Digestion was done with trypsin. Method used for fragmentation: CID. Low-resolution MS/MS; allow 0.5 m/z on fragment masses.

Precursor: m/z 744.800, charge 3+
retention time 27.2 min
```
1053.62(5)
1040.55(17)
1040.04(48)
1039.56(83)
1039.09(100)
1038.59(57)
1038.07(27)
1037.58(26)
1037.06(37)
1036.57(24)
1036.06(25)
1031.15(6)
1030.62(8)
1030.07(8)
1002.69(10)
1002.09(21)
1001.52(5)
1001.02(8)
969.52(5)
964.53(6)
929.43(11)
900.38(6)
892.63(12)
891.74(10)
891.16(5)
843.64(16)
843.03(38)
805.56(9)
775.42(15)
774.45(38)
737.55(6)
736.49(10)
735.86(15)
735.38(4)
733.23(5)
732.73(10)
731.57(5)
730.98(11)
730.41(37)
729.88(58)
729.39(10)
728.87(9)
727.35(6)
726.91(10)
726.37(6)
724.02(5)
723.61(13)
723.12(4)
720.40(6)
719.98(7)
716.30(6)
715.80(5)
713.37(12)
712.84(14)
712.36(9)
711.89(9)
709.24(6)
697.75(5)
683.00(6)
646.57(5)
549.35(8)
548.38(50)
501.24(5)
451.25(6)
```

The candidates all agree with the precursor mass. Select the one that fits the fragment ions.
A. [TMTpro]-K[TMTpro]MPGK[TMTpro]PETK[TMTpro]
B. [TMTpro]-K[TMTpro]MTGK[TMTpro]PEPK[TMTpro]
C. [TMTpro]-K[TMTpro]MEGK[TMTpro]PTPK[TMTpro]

B fits best.

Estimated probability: 99%
What each peak is:
* 451.25 = y1
* 548.38 = y2
* 774.45 = y4
* 683.00 = y7++
* 969.52 = b3
* 729.88 = b5++
* 843.03 = b7++
* 891.74 = b8++
* 549.35 = y2 13C
* 775.42 = y4 13C